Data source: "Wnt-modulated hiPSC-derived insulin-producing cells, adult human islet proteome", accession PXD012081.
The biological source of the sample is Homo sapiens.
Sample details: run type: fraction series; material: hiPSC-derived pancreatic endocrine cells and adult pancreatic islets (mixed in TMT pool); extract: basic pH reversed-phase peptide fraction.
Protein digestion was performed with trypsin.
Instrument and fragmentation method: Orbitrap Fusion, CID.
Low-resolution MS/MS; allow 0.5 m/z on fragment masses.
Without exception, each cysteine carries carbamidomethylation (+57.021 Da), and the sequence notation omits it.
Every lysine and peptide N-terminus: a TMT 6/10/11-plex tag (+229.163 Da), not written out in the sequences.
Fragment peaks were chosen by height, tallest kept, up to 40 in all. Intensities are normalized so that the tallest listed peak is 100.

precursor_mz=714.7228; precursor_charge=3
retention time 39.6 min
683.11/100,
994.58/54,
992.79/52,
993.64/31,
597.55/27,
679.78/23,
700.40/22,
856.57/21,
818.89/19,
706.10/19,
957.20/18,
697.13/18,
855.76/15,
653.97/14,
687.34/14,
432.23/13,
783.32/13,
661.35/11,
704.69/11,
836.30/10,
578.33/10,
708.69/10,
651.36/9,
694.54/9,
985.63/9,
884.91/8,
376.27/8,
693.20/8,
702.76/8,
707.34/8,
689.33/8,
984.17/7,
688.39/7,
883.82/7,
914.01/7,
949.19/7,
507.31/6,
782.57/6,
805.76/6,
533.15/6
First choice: SDTSSKEIEEAMK
ID confidence: 0.99
Modified residues: only the fixed ones | Calculated monoisotopic mass: 2141.1494 Da | Precursor error: -1.3 ppm | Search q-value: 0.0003 | Source protein: Serine/arginine-rich splicing factor 11 (SRSF11, Q05519) | Species: Homo sapiens | Neutral mass: 2141.147 Da | Order taken from the database: S1-D2, S4-E7
Fragment assignments: 597.55 = b7^2, 818.89 = b11^2, 653.97 = b8^2, 432.23 = b2, 783.32 = b10^2, 836.30 = y5, 578.33 = y3, 376.27 = y1, 883.82 = b12^2, 507.31 = y2, 805.76 = y10^2